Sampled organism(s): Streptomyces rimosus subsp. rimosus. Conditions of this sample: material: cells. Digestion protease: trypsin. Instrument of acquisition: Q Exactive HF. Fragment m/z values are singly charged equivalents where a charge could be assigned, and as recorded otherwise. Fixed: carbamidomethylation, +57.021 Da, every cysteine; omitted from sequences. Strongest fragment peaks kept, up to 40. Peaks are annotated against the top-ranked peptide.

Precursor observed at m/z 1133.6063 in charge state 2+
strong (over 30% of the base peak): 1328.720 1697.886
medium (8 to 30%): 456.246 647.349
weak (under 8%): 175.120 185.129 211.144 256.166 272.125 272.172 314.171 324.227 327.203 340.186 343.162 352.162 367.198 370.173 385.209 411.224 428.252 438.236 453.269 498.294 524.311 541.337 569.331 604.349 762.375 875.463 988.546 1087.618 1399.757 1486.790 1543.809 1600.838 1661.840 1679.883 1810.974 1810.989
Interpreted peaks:
* 175.12 = y1
* 647.35 = y7
* 762.38 = y8
* 875.46 = y9
* 988.55 = y10
* 1087.62 = y11
* 1328.72 = y14
* 1399.76 = y15
* 1486.79 = y16
* 1543.81 = y17
* 1600.84 = y18
* 1697.89 = y19
* 1810.97 = y20
* 256.17 = b3
* 327.20 = b4
* 456.25 = b5
* 569.33 = b6
* 1679.88 = y19-H2O
* 438.24 = b5-H2O
* 428.25 = a5
* 541.34 = a6
* 185.13 = internal AL
* 211.14 = internal LP
* 314.17 = internal LAE
* 340.19 = internal ELP
* 370.17 = internal PGGSA
* 385.21 = internal ALAE
* 411.22 = internal AELP
Ranking:
* AALAELPGGSAPGSVILDAGTTAAR (secure)
Modifications: none | Formula: C97H164N28O34 | Precursor error: +0.7 ppm | Explained intensity: 88% | Cleavages seen: 15 of 24 | Source protein: Lactose phosphotransferase system repressor (srlR2, A0ABY3Z6T2) | Position in protein: 85-109 | Protein's organism: Streptomyces rimosus | Neutral mass: 2265.198 Da